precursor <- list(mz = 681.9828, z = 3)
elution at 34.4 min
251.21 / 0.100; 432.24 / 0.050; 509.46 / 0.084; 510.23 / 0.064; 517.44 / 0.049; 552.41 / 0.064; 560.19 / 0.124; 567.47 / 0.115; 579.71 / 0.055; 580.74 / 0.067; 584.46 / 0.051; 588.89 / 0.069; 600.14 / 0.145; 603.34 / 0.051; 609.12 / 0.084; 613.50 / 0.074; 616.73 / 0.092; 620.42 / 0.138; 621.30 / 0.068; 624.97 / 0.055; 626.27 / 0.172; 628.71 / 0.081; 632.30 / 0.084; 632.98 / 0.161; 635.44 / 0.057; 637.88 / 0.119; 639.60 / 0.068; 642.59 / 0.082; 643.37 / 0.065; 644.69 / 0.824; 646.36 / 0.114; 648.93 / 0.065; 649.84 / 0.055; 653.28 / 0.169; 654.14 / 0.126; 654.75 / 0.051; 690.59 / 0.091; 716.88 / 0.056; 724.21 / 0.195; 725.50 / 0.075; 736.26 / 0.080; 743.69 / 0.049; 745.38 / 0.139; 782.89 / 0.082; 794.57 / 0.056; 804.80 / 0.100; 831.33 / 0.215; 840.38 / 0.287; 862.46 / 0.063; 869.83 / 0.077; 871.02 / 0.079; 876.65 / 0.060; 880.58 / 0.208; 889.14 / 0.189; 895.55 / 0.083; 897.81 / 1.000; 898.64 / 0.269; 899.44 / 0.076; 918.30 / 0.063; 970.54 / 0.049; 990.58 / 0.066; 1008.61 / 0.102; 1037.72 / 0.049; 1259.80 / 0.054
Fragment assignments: 880.58 [y(8)+]; 1008.61 [y(9)+]; 626.27 [y(11)++]; 690.59 [y(12)++]; 840.38 [y(15)++]; 897.81 [y(16)++]; 644.69 [y(17)+++]; 251.21 [b(2)+]; 552.41 [b(5)+]; 794.57 [b(7)+]; 637.88 [b(17)+++]; 862.46 [y(8)-H2O+]; 990.58 [y(9)-H2O+]
Leading candidate: IHDGEIEIEKTKTEDGDD
Match probability: 99%
PTMs: none
Molecular formula: C84H134N22O37
Theoretical neutral mass: 2042.9280 Da
Precursor error: -0.7 ppm
Organism: Haloferax volcanii
Stretches of unproven order: G4-E5, I8-E9, T11-D17

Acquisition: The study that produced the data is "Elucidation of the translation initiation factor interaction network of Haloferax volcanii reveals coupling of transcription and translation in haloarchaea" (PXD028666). In terms of species, the sample is from Haloferax volcanii. Nickel-chelating Sepharose affinity eluates dialyzed, trypsin digested, C18 desalted; nanoLC on 50 cm C18 column, Orbitrap Velos Pro, data-dependent CID or HCD MS/MS; Proteome Discoverer SEQUEST search. Experimental condition: material: cytoplasmic extract, nickel affinity eluate; extract: His6-tag co-affinity isolation, tryptic digest. Digested with trypsin. Recorded with CID fragmentation (instrument: LTQ Orbitrap Velos). Expect fragment mass errors of up to 0.5 m/z.